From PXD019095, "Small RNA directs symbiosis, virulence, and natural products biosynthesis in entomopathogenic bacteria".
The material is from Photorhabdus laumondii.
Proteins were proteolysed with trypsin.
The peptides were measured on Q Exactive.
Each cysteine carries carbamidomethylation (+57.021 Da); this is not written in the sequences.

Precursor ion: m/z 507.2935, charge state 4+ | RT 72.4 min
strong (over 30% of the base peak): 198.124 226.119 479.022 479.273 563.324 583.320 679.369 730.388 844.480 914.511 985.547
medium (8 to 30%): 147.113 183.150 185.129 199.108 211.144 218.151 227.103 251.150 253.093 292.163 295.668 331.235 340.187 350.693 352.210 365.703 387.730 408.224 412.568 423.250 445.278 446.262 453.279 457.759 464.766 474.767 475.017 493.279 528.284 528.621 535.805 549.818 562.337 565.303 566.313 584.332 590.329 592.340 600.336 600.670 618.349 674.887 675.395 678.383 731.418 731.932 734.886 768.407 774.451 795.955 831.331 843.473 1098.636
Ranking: {"LPQPELLHLAALFHDIAK": "99%"}
Mods: none | Molecular formula: C96H152N24O24 | Explained intensity: 72% | Backbone bonds with an ion: 17 of 17 | From protein: Bifunctional uridylyltransferase/uridylyl-removing enzyme (glnD, Q7N8P9) | Residues: 495-512 | Taxon: Photorhabdus laumondii | Stretches of unproven order: none
Labelled peaks:
147.113	y1+
218.151	y2+
331.235	y3+
446.262	y4+
583.320	y5+
292.163	y5++
730.388	y6+
843.473	y7+
914.511	y8+
457.759	y8++
985.547	y9+
493.279	y9++
1098.636	y10+
549.818	y10++
618.349	y11++
412.568	y11+++
674.887	y12++
795.955	y14++
844.480	y15++
563.324	y15+++
479.022	y17++++
211.144	b2+
565.303	b5+
678.383	b6+
464.766	b8++
592.340	b11++
183.150	a2+
185.129	internal-LA
198.124	internal-PQ-CO
199.108	internal-PE-CO
226.119	internal-PQ
227.103	internal-PE
251.150	internal-LH
253.093	internal-HD
340.187	internal-PEL
590.329	internal-PELLH
479.273	y17++++ M+1
584.332	y5+ M+1
675.395	y12++ M+1